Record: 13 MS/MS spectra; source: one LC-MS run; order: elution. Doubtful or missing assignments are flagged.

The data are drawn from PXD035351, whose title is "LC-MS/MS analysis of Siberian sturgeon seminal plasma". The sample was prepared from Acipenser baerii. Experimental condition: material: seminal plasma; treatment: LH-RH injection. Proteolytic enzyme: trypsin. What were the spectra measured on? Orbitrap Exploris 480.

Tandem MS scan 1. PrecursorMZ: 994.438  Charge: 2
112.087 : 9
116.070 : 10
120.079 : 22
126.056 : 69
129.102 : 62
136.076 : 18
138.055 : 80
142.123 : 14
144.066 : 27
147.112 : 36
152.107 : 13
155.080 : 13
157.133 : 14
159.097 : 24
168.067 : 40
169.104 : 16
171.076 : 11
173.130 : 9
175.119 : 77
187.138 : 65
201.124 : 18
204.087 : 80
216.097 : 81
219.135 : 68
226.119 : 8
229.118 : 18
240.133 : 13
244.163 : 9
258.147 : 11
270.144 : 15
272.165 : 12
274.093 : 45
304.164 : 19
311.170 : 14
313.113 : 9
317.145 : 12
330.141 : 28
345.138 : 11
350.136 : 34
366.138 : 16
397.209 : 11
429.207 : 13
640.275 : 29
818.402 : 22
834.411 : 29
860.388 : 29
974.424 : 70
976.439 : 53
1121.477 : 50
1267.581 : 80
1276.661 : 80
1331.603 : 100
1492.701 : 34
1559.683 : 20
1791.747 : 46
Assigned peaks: 147.112 = y1; 397.209 = y3; 860.388 = y7; 974.424 = y9; 1121.477 = y10; 1331.603 = y12; 1559.683 = y14; 216.097 = b2; 330.141 = b3; 429.207 = b4; 129.102 = y1-H2O; 313.113 = b3-NH3; 640.275 = b6-NH3; 120.079 = imm(F); 136.076 = imm(Y)
Interpretation: SQNVNNPIM(ox)GGSFNDYSK (very strong)
Modifications: oxidation on M9 | Neutral mass: 1986.861 Da

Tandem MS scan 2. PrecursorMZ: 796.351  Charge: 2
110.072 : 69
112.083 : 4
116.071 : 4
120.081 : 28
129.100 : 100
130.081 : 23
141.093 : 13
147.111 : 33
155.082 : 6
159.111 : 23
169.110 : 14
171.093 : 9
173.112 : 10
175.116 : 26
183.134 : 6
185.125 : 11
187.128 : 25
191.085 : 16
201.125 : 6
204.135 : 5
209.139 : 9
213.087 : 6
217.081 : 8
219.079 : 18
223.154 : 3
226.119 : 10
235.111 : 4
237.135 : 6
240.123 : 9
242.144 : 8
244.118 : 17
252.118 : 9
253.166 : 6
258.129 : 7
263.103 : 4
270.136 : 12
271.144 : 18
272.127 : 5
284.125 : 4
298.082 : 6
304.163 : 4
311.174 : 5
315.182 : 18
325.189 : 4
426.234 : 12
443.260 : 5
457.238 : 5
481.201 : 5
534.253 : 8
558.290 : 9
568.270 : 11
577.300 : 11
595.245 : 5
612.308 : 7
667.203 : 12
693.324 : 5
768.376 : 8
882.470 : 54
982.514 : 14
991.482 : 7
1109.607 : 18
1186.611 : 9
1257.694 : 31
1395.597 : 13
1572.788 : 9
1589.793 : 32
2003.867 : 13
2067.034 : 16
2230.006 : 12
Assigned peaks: 147.111 = y1; 443.260 = y4; 558.290 = y5; 882.470 = y8; 1109.607 = y11; 219.079 = b2; 201.125 = y2-NH3; 426.234 = y4-NH3; 768.376 = y7-NH3; 155.082 = b2-CH4SO; 191.085 = a2
Interpretation: M(ox)ADC(mmts)GGLPQVDQPAK (strong)
Modifications: oxidation on M1 and methylthio (MMTS) blocking on C4 | Neutral mass: 1590.687 Da

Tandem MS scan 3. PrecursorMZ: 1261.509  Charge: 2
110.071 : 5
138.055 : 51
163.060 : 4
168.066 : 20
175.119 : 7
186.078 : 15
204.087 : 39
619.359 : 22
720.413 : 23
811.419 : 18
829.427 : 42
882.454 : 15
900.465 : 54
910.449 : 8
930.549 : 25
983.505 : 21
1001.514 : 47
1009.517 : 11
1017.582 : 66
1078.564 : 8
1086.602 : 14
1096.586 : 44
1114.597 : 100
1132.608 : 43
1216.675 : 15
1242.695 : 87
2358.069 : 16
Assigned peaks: no assignments
Interpretation: unknown
Neutral mass: 2521.003 Da

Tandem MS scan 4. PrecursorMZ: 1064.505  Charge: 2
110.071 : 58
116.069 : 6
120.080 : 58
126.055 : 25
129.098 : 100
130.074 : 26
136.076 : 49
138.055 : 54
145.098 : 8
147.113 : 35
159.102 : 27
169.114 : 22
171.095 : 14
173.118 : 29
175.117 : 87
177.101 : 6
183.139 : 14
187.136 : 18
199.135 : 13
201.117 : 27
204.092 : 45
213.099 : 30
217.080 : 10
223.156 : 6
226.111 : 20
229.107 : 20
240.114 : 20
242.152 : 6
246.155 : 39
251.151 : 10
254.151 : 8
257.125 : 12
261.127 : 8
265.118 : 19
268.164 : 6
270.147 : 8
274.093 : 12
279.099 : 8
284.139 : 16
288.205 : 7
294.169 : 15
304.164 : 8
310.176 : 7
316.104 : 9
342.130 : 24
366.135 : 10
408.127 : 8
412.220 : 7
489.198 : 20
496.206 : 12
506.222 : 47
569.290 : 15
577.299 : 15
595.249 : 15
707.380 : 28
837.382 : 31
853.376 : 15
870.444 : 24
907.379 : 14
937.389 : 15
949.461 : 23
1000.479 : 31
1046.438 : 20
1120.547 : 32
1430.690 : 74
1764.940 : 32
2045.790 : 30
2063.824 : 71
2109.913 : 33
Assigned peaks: no assignments
Interpretation: unassigned
Neutral mass: 2126.995 Da

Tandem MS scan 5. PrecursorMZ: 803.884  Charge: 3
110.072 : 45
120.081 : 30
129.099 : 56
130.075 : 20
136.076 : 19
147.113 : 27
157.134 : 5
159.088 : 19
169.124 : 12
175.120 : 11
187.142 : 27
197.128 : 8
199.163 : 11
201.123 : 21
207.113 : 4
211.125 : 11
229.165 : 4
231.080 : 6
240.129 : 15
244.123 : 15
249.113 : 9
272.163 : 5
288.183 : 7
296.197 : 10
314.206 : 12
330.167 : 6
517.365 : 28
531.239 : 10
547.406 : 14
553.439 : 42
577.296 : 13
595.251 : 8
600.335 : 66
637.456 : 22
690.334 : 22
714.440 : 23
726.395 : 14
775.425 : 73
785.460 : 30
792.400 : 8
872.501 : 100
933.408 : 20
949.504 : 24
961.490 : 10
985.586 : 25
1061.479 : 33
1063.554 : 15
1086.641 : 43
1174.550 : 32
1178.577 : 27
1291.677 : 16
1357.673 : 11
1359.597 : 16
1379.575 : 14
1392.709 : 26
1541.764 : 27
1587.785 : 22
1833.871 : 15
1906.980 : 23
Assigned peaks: no assignments
Interpretation: unidentified
Neutral mass: 2408.630 Da

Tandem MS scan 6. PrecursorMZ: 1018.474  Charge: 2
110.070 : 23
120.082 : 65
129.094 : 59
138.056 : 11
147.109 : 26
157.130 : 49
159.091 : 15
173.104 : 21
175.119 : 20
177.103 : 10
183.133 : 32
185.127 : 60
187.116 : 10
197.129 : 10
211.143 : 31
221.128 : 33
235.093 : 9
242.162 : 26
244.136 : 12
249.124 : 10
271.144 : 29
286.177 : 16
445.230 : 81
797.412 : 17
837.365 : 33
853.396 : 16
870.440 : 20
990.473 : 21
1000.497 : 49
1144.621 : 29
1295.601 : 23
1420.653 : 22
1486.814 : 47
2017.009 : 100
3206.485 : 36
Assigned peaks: no assignments
Interpretation: no reliable match
Neutral mass: 2034.933 Da

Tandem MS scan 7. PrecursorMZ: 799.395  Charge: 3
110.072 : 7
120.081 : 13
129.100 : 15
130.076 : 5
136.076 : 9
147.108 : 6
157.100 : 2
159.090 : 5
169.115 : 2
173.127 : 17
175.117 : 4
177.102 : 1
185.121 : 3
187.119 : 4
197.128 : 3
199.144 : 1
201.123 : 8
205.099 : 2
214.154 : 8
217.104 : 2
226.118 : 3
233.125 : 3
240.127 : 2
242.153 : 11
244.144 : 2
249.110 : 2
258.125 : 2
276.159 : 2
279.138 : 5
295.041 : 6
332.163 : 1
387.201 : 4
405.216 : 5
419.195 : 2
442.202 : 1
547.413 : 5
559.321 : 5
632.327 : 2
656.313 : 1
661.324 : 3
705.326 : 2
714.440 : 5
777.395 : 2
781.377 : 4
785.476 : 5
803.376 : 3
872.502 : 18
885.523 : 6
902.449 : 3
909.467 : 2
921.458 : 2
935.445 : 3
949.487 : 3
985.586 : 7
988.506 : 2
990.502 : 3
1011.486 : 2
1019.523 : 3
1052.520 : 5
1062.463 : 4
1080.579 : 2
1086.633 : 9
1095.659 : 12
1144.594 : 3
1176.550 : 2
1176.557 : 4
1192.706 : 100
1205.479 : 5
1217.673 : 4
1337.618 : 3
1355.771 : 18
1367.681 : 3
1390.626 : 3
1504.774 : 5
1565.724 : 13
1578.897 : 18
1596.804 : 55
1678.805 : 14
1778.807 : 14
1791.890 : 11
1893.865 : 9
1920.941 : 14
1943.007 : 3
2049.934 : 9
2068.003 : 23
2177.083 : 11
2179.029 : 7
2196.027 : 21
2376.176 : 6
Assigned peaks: 175.117 = y1; 1337.618 = y11; 1565.724 = y13; 1678.805 = y14; 1791.890 = y15; 1920.941 = y16; 2068.003 = y17; 201.123 = b2; 902.449 = y7-H2O; 2179.029 = y18-NH3; 173.127 = a2; 120.081 = imm(F)
Interpretation: SIQFELIDISQDSSLREEMR (moderate)
Neutral mass: 2395.163 Da
Likely co-fragmented peptide: QIYPPINVLPSLSR (2+, m/z 798.96): 405.216 = b3; 559.321 = y5; 1095.659 = y10; 1192.706 = y11; 1355.771 = y12

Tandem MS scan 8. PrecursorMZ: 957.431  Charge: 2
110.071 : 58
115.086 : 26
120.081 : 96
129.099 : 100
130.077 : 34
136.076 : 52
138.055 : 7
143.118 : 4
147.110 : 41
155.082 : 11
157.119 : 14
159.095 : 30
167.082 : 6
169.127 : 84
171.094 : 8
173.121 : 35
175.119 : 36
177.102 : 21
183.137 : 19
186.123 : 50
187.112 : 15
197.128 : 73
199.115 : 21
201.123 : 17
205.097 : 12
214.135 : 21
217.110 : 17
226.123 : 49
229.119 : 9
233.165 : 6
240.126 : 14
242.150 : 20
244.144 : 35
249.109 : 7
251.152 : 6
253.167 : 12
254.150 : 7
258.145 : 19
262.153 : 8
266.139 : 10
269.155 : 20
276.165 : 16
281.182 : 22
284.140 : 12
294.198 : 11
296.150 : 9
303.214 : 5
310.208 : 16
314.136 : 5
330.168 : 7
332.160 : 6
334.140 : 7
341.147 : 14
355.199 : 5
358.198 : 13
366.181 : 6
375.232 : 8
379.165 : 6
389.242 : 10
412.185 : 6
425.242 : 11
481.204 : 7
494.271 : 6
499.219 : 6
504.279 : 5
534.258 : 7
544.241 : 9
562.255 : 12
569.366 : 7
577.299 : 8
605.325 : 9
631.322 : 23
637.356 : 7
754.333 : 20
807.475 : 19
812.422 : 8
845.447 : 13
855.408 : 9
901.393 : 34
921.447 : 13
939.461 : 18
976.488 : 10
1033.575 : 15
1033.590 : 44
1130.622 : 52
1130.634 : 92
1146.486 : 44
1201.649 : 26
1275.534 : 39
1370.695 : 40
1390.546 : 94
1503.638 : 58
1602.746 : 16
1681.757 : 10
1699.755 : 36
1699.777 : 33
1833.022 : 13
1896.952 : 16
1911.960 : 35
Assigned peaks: 175.119 = y1; 276.165 = y2; 375.232 = y3; 504.279 = y4; 605.325 = y5; 754.333 = y6; 901.393 = y7; 186.123 = a2; 120.081 = imm(F)
Interpretation: NVPVVNENM(ox)FC(mmts)TEVTR (weak); alternatively NVP(ox)VVNENMFC(mmts)TEVTR (very weak)
Positional isomers that this scan does not fully resolve.
Neutral mass: 1912.847 Da

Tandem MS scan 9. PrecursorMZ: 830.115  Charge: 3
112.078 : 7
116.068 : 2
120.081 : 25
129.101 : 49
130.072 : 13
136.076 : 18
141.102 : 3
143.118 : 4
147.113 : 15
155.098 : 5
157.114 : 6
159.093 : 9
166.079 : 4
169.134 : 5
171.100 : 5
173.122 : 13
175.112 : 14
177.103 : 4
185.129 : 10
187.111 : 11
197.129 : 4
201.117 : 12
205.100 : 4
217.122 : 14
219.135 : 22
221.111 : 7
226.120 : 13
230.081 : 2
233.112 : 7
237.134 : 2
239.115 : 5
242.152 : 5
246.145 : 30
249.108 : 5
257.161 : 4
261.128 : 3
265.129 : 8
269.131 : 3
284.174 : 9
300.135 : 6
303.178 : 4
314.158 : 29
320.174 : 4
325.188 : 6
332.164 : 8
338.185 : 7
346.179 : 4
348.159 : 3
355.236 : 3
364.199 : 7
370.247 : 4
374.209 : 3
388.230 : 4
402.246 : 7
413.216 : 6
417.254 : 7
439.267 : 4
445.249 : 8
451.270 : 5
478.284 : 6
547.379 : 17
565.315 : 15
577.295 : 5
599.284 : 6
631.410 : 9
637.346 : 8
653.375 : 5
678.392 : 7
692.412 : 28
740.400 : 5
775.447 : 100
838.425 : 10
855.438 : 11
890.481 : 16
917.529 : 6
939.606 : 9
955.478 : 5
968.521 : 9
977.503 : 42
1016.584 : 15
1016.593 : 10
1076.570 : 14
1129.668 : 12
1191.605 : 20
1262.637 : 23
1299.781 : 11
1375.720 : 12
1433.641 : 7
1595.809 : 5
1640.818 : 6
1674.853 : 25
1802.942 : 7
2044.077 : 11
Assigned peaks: 303.178 = y3; 402.246 = y4; 565.315 = y5; 678.392 = y6; 775.447 = y7; 388.230 = y7^2; 890.481 = y8; 977.503 = y9; 1076.570 = y10; 1191.605 = y11; 1262.637 = y12; 1375.720 = y13; 1674.853 = y15; 1802.942 = y16; 2044.077 = y19; 332.164 = b3; 445.249 = b4; 314.158 = b3-H2O; 417.254 = a4; 242.152 = internal IGA; 257.161 = internal GAK; 346.179 = internal TMI; 355.236 = internal IIGA; 370.247 = internal IGAK; 374.209 = internal PLY; 413.216 = internal PW(ox)L; 599.284 = internal PW(ox)LAD; 136.076 = imm(Y); 159.093 = imm(W)
Interpretation: VTMIIGAKPW(ox)LADVSDPLYVAGR (strong); alternatively VTMIIGAKP(ox)WLADVSDPLYVAGR (very weak)
Positional isomers that this scan does not fully resolve.
Modifications: oxidation on W10 | Neutral mass: 2487.323 Da

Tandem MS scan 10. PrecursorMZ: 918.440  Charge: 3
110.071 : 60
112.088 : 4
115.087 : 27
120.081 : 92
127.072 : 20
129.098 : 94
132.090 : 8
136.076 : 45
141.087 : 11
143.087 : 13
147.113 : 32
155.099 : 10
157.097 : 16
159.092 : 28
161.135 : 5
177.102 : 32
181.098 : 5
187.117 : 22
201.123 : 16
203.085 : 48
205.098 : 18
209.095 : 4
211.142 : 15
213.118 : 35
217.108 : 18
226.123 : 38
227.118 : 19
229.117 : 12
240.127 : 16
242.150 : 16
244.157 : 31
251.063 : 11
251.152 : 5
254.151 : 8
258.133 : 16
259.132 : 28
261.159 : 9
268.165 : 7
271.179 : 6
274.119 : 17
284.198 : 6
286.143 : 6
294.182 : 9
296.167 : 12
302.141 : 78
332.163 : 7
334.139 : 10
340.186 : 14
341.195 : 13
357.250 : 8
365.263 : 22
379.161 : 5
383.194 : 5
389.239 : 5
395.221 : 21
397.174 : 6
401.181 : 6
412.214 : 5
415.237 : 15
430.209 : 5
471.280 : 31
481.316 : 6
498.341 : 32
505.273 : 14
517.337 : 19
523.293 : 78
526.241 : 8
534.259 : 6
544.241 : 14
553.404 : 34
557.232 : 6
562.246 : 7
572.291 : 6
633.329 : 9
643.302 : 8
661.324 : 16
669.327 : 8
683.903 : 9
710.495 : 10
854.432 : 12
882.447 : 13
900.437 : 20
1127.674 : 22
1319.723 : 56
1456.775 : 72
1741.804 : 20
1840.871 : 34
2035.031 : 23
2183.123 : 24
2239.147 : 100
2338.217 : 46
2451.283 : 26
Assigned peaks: no assignments
Interpretation: unknown
Neutral mass: 2752.298 Da
Some peaks fit a peptide that may have been co-isolated: AMVLVGFSQNLHHSTYEELVPLIR (3+, m/z 918.49): 203.085 = b2; 415.237 = b4; 498.341 = y4; 710.495 = y6; 1319.723 = y11; 1456.775 = y12; 2183.123 = y18

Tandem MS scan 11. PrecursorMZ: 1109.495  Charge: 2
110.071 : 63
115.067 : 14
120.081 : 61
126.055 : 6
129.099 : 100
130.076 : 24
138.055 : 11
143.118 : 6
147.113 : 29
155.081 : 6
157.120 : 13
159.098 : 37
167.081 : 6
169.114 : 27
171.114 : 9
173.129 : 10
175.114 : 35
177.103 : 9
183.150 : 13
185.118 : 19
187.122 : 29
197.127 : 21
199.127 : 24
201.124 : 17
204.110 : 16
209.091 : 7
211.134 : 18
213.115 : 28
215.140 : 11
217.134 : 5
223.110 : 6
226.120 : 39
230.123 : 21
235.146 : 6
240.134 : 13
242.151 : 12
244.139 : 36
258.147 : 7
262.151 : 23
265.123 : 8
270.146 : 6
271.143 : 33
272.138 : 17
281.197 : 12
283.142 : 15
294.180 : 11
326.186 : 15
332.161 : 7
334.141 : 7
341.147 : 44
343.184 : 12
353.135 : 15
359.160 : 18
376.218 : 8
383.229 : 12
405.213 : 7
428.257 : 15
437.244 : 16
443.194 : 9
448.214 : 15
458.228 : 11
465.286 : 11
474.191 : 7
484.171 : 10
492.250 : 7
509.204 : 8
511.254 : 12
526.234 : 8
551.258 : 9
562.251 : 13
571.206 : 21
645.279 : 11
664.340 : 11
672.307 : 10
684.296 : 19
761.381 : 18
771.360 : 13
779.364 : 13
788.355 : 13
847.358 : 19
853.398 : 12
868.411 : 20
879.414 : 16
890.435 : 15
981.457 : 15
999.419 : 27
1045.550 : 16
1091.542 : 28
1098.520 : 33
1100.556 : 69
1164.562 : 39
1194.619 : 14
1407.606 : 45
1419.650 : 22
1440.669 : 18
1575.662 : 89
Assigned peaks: 147.113 = y1; 353.135 = y3; 484.171 = y4; 571.206 = y5; 684.296 = y6; 847.358 = y7; 1407.606 = y12; 1575.662 = y14; 788.355 = y14^2; 359.160 = b4; 458.228 = b5; 868.411 = b10; 341.147 = b4-H2O; 511.254 = b6-H2O
Interpretation: DGVSVANPAGTDWTYLSMC(mmts)GK (strong)
Modifications: methylthio (MMTS) blocking on C19 | Neutral mass: 2216.975 Da

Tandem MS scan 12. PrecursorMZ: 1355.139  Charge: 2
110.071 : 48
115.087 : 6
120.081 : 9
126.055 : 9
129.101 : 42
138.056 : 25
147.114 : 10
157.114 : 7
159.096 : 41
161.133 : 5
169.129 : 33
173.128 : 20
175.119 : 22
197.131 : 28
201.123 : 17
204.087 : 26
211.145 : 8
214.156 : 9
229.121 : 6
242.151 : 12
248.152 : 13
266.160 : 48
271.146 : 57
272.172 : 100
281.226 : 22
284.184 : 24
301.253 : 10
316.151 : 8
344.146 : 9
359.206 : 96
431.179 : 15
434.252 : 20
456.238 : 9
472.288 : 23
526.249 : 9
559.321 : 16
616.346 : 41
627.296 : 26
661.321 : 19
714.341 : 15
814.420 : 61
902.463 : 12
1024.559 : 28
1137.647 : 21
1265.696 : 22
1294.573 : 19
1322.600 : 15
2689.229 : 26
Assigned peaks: no assignments
Interpretation: no confident match
Neutral mass: 2708.263 Da

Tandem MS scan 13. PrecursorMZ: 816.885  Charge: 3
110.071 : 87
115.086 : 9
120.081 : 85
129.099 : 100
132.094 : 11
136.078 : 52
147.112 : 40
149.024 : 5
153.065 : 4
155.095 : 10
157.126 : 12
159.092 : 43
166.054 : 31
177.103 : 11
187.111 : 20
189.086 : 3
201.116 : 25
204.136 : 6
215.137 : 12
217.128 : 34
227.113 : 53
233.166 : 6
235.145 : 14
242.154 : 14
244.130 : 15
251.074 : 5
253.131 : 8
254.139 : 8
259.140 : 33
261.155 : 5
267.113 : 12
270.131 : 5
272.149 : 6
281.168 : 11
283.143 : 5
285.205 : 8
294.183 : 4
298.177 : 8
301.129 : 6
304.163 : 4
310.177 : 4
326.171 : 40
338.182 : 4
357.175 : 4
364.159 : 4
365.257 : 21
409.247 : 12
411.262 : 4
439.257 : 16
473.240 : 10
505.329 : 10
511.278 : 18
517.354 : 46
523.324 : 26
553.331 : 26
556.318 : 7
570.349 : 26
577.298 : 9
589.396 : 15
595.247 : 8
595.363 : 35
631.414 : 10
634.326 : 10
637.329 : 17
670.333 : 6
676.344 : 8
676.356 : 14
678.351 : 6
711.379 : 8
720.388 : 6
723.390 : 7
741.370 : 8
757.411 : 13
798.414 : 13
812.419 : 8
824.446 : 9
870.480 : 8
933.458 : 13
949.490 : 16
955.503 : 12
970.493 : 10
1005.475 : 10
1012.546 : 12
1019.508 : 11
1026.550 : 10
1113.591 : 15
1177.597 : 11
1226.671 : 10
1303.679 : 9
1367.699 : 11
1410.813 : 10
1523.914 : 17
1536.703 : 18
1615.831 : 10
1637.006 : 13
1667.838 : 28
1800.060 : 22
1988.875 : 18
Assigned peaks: no assignments
Interpretation: not identified
Neutral mass: 2447.633 Da